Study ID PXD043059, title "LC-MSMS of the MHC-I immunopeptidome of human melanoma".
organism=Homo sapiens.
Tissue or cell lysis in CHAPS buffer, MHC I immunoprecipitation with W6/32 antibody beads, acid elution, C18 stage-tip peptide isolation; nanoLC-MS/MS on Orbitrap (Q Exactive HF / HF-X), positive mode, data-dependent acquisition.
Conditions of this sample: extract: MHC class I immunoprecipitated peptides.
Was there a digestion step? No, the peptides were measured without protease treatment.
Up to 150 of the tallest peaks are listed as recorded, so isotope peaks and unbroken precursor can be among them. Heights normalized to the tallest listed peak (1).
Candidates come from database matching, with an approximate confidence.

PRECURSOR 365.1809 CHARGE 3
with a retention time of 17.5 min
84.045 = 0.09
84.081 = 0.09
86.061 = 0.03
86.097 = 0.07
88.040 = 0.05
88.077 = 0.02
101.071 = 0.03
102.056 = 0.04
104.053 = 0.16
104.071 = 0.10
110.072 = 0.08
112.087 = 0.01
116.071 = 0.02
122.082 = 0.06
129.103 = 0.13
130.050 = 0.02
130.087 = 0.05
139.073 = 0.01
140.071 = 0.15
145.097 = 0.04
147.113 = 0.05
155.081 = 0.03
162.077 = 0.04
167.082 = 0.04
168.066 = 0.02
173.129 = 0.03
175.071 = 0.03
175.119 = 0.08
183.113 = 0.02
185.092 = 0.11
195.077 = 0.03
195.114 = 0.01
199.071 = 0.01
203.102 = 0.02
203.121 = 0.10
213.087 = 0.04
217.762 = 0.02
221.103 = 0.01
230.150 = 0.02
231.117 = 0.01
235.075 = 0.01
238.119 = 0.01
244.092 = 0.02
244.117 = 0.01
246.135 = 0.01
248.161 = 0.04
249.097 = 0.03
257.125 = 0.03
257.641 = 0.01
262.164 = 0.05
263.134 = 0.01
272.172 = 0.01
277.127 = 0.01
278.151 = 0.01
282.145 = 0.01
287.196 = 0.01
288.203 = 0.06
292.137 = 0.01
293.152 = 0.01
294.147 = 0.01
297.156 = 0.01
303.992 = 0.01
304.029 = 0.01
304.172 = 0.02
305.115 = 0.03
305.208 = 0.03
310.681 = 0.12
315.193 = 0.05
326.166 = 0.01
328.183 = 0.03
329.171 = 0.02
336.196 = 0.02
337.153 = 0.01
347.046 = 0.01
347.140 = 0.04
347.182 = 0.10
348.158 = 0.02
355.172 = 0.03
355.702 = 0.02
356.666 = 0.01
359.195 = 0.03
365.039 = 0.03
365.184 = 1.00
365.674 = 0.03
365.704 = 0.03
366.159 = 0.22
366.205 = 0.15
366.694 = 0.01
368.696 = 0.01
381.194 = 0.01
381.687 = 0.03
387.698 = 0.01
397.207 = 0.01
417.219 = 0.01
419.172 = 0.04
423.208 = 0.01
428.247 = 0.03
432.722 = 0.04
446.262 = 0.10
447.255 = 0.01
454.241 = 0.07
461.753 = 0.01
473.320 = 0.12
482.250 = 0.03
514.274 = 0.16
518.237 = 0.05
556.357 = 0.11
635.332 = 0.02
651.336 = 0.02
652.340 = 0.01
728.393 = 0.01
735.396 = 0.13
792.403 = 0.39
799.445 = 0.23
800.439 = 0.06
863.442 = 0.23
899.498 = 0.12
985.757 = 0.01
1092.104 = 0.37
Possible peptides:
#1 ETAGDM[Oxidation]GKLR 95%
Mods: oxidation on M6
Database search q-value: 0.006
Source protein: DNA mismatch repair protein Msh2 (MSH2, P43246)
Position in protein: 205-214
Taxon: Homo sapiens
Order not shown by the fragments: E1-T2, G4-D5, G7-K8
Peak identities:
- 84.05: imm. E-H2O
- 84.08: imm. K-NH3
- 86.10: imm. L/I
- 88.04: imm. D
- 102.06: a1
- 104.05: imm. M
- 112.09: imm. R-NH3
- 175.12: y1
- 203.10: a2
- 213.09: b2-H2O
- 244.09: int. AGD
- 288.20: y2
- 310.68: y5++
- 359.20: y6-H2O++
- 365.18: prec+++
- 387.70: y7-H2O++
- 473.32: y4
- 556.36: y5-CH4SO
- 792.40: y7
- 799.45: y8-CH4SO
- 863.44: y8